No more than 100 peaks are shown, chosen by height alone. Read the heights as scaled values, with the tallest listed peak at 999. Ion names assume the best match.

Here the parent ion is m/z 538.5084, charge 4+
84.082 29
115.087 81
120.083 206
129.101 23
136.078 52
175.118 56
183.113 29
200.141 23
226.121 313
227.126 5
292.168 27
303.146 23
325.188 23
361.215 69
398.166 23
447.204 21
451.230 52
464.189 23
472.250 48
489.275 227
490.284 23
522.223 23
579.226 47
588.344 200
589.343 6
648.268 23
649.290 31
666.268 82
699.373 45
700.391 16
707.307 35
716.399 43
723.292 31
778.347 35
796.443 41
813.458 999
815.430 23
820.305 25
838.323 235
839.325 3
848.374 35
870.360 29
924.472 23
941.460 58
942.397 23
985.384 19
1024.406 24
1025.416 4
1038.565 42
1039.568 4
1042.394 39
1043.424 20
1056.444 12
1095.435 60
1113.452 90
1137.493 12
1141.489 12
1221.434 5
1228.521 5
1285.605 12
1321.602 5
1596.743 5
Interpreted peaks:
175.118,y1 +R
361.215,y3 +SV
489.275,y4 +Q
588.344,y5 +V
716.399,y6 +Q
813.458,y7 +P
1038.565,y9 +PQ
666.268,b6
723.292,b7 +G
838.323,b8 +D
985.384,b9 +F
1042.394,b10 +G
1113.452,b11 +A
472.250,y4-NH3
699.373,y6-NH3
924.472,y8-NH3
648.268,b6-H2O
820.305,b8-H2O
1024.406,b10-H2O
1095.435,b11-H2O
325.188,internal-PQV
451.230,internal-PQPQ
120.083,Imm-F
136.078,Imm-Y
589.343,y5 13C
839.325,b8 13C
1025.416,b10-H2O 13C
1039.568,y9 13C
Peptide call: GDYKDSGDFGAPQPQVQSVR
Confidence: 0.99
Mods: none; Chemical formula: C92H139N27O33; Theoretical neutral mass: 2150.0029 Da; Precursor error: +0.8 ppm; Protein match: Beta-crystallin B2 (CRYBB2, P02522); Location: 169-188; Measured neutral mass: 2150.004 Da; Residues whose order the peaks leave open: G1-S6, P12-Q13, S18-V19

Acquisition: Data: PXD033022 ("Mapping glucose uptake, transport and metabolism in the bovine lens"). Sample origin: Bos taurus. The peptides come from proteins digested with trypsin. Data acquired on TripleTOF 5600.